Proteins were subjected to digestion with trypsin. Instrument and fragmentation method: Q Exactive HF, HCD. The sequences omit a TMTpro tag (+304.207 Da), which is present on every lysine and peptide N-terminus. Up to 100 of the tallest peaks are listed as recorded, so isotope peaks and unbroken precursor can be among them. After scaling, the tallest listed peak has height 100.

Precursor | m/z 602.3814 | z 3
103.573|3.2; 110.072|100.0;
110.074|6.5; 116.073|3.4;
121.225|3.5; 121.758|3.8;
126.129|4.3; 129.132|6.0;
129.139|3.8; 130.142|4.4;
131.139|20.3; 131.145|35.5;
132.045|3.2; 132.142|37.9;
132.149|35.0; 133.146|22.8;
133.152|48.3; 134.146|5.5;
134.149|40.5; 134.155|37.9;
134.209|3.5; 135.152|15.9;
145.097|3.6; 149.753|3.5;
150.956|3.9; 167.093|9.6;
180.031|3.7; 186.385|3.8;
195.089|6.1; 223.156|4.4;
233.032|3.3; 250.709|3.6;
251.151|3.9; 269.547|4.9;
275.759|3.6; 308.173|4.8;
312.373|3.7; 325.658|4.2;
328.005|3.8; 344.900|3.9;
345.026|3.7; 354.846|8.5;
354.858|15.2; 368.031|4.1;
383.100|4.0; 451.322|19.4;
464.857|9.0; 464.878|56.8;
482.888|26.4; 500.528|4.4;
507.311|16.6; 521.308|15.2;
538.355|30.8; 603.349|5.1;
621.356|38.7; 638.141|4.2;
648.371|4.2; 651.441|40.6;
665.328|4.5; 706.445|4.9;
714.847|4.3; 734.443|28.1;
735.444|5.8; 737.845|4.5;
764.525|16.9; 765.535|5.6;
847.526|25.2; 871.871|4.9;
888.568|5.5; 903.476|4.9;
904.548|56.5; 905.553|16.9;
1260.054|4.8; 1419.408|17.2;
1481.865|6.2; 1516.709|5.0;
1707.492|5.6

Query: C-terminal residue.
K, that is, lysine.

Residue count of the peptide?
Number of residues: 11.

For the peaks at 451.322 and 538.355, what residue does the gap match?
The spacing comes out at 87.033. That corresponds to serine (S), residue mass 87.032.

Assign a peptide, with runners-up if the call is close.
* TNTLLGHLISK (confidence 0.98)

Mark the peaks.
[(110.07, "imm(H)"), (126.13, "reporter"), (129.13, "reporter"), (129.14, "reporter"), (130.14, "reporter"), (131.14, "reporter"), (131.15, "reporter"), (132.14, "reporter"), (132.15, "reporter"), (133.15, "reporter"), (133.15, "reporter"), (134.15, "reporter"), (134.15, "reporter"), (134.16, "reporter"), (135.15, "reporter"), (167.09, "int. GH-CO"), (195.09, "int. GH"), (223.16, "int. HL-CO"), (251.15, "int. HL"), (308.17, "int. LGH"), (451.32, "y1"), (521.31, "b7++"), (538.36, "y2"), (621.36, "b3"), (651.44, "y3"), (706.45, "a4"), (734.44, "b4"), (735.44, "b4 13C"), (764.53, "y4"), (765.54, "y4 13C"), (847.53, "b5"), (904.55, "b6"), (905.55, "b6 13C")]

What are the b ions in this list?
b3, b4, b5, b6 and b7.

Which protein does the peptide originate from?
Laminin subunit alpha-3 (Lama3, Q61789), residues 262 to 272.

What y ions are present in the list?
y1, y2, y3 and y4.

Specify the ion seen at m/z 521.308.
The annotation at m/z 521.308 is b7++, which stands for the first 7 residues (TNTLLGH), charge 2+.